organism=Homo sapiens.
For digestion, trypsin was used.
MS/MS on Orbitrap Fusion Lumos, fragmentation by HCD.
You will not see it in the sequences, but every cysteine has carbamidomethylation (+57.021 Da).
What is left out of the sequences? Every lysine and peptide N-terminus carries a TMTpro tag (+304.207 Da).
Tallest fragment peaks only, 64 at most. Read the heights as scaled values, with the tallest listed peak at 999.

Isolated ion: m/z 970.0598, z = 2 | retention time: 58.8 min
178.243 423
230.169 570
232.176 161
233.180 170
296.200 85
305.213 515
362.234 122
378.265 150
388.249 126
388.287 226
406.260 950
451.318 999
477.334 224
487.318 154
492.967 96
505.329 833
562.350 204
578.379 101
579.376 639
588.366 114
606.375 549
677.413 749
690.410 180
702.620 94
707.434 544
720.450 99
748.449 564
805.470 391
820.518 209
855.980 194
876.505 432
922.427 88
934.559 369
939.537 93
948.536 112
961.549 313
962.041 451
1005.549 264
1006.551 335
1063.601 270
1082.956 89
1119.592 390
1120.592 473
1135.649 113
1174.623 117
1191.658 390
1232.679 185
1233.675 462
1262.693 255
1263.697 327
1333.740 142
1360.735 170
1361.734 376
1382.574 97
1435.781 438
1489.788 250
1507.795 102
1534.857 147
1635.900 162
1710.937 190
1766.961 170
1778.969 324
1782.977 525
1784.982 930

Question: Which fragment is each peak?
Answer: {"y1 +K": 451.318, "y2 +Q": 579.376, "y3 +Q": 707.434, "y4 +I": 820.518, "y5 +N": 934.559, "y6 +E": 1063.601, "y8 +GA": 1191.658, "y9 +A": 1262.693, "y10 +A": 1333.740, "b1 +T": 406.260, "b2 +V": 505.329, "b3 +T": 606.375, "b4 +A": 677.413, "b5 +A": 748.449, "b6 +G": 805.470, "b7 +A": 876.505, "b8 +E": 1005.549, "b9 +N": 1119.592, "b10 +I": 1232.679, "b11 +Q": 1360.735, "y2-NH3": 562.350, "y3-NH3": 690.410, "y8-NH3": 1174.623, "b2-H2O": 487.318, "b3-H2O": 588.366, "a1": 378.265, "a2": 477.334, "a3": 578.379, "a5": 720.450, "precursor-NH3++": 961.549, "whole tag": 305.213, "b9 iso1": 1120.592, "y9 iso1": 1263.697}

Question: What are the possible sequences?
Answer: TVTAAGAENIQQK
Match confidence: secure

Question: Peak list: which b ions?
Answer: b1, b2, b3, b4, b5, b6, b7, b8, b9, b10 and b11.

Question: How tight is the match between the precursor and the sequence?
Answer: Theoretical m/z = 970.0588, thus error = +1.0 ppm.

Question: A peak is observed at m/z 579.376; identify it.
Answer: The ion observed at m/z 579.376 is y2. It represents the last 2 residues (QK), charge 1+.

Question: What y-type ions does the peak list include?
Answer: y1, y2, y3, y4, y5, y6, y8, y9 and y10.